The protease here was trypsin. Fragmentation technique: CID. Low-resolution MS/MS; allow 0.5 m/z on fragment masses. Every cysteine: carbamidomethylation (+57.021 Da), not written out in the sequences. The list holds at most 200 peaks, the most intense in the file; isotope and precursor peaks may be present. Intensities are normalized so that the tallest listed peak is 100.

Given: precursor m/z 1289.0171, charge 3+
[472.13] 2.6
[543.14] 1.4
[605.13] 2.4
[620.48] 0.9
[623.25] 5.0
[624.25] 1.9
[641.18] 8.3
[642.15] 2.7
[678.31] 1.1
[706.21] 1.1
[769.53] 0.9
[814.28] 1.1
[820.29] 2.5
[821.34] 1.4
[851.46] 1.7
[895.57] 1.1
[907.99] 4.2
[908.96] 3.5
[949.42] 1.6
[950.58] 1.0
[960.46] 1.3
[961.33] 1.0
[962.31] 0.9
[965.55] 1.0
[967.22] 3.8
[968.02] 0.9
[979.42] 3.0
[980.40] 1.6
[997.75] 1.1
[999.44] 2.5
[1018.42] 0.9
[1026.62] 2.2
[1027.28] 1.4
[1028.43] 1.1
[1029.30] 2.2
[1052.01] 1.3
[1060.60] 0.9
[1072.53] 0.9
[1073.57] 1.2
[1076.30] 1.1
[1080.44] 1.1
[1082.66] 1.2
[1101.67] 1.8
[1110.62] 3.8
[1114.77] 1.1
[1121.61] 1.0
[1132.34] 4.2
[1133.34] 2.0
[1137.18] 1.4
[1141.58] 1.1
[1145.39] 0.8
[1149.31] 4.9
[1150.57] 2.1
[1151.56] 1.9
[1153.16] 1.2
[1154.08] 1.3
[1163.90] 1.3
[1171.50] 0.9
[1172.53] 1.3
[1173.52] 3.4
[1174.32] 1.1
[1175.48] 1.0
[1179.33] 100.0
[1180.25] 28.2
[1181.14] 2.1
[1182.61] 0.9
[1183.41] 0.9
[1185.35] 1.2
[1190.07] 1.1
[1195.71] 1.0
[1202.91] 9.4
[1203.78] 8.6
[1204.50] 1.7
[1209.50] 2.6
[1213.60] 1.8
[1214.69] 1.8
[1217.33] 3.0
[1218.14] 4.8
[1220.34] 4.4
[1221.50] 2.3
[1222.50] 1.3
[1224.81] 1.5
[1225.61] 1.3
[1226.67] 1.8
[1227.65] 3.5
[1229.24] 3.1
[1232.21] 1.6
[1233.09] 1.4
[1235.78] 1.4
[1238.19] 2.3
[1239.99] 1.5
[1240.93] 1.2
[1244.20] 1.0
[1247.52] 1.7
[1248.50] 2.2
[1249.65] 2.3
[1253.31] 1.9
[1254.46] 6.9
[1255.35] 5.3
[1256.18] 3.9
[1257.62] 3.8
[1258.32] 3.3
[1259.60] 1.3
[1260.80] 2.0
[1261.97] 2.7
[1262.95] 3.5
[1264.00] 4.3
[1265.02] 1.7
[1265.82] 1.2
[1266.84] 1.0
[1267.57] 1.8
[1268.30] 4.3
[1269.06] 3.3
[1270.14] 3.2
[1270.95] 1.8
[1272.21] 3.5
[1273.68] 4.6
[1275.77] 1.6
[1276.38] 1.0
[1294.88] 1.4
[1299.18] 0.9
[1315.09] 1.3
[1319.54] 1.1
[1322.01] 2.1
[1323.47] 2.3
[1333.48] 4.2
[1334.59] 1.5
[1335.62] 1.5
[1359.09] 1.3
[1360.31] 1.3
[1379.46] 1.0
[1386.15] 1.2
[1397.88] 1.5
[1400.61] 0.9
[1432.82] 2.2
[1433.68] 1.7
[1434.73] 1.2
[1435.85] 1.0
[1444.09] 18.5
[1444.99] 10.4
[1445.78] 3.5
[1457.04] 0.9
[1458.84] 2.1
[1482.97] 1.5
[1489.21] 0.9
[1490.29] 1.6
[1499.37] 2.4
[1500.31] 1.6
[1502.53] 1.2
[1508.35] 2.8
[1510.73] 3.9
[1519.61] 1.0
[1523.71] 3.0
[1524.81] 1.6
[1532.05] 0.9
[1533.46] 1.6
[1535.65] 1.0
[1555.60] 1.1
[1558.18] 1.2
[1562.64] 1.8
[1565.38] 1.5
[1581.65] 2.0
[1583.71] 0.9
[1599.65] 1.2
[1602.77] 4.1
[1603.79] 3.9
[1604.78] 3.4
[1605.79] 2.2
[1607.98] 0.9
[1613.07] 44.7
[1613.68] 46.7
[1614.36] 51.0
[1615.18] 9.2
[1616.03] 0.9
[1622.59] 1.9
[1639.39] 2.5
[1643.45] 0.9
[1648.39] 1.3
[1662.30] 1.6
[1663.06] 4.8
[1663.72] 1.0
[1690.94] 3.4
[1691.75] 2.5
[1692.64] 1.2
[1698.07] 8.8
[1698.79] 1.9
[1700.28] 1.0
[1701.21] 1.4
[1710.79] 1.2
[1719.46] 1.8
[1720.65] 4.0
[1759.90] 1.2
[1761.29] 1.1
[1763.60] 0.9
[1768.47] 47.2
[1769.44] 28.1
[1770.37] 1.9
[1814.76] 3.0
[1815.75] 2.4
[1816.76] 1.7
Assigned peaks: y33³⁺ = 1179.33, y29²⁺ = 1613.07, y26²⁺ = 1444.09, y34³⁺ = 1202.91, b8 = 641.18, y10 = 1149.31, y23²⁺ = 1273.68, y11 = 1220.34, y12 = 1333.48, y15 = 1602.77, y15 M+1 = 1603.79, y31²⁺ = 1690.94, y17 = 1814.76, b11 = 979.42, b8 M+1 = 642.15, y4 = 472.13, y7 = 820.29, y17 M+1 = 1815.75, y11 M+1 = 1221.50, b11 M+1 = 980.40, y12 M+1 = 1334.59, y7 M+1 = 821.34
Candidates, best first:
#1 TSAAPGGVPLQPQDLEFTKLPN[Deamidated]GLVIASLENYAPLSR [0.85]
Formula: C174H278N44O55; Calculated monoisotopic mass: 3864.0309 Da; Intensity explained: 30%; Residues the ladder does not order: T1-A3, P5-G6, G7-V8, P9-Q11, P12-D14, L15-L20, P21-N22, G23-V25, S28-E30, N31-A33, P34-R37